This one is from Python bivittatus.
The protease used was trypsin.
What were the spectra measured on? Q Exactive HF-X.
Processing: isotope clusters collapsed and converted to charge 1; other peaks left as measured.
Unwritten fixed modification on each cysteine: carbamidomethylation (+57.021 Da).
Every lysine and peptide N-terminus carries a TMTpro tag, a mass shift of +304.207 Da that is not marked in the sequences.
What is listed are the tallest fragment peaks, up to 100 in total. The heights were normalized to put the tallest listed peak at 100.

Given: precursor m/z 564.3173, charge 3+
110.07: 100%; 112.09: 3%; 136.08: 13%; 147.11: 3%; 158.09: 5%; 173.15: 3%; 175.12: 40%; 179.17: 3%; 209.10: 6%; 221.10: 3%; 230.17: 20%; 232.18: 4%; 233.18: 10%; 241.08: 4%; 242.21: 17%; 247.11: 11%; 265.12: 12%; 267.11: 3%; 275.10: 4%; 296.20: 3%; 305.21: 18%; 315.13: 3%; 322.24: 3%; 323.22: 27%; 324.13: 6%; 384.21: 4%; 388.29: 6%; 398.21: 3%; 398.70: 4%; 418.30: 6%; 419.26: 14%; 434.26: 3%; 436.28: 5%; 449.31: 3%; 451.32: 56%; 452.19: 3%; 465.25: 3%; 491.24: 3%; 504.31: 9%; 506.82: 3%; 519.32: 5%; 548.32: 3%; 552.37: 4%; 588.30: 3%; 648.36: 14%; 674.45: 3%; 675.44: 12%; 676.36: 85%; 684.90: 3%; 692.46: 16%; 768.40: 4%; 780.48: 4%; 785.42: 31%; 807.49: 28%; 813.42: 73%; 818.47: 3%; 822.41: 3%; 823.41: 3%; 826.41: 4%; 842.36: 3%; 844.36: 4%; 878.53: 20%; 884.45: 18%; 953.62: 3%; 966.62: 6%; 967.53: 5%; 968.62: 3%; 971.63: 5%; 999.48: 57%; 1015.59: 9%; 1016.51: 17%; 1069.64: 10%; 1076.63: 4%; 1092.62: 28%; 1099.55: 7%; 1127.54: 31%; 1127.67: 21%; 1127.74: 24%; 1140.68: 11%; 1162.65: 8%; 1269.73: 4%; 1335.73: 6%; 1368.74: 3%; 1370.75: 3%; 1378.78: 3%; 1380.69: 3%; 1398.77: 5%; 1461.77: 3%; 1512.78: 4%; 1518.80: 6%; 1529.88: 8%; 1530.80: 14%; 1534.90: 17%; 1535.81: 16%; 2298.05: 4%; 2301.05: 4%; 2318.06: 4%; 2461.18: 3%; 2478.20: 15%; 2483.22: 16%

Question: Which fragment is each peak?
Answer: 110.07: imm(H), 676.36: b3, 813.42: b4, 999.48: b6, 451.32: y1, 785.42: a4, 1127.54: b7, 807.49: y4, 878.53: y5, 305.21: whole tag, 884.45: b5, 692.46: y3, 648.36: a3, 419.26: b1, 675.44: y3-NH3, 1015.59: y6, 1099.55: a7, 209.10: internal-HA, 324.13: internal-HAD, 519.32: a2, 398.70: b4-NH3^2, 267.11: internal-EH, 398.21: b4-H2O^2, 315.13: internal-ADQ, 491.24: b6-H2O^2, 452.19: internal-HADQ, 674.45: y3-H2O

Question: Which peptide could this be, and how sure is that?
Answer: NQEHADQLK
Conf.: 99%
Could also be: none in contention

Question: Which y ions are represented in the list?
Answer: y1, y3, y4, y5 and y6.

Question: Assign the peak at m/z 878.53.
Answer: The identity of the m/z 878.53 peak is y5: the last 5 residues (ADQLK), charge 1+.

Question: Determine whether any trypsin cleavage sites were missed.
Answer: No missed cleavages.

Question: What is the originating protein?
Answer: Neurabin-2-like (LOC103050670, A0A9F3QV60), residues 859 to 867.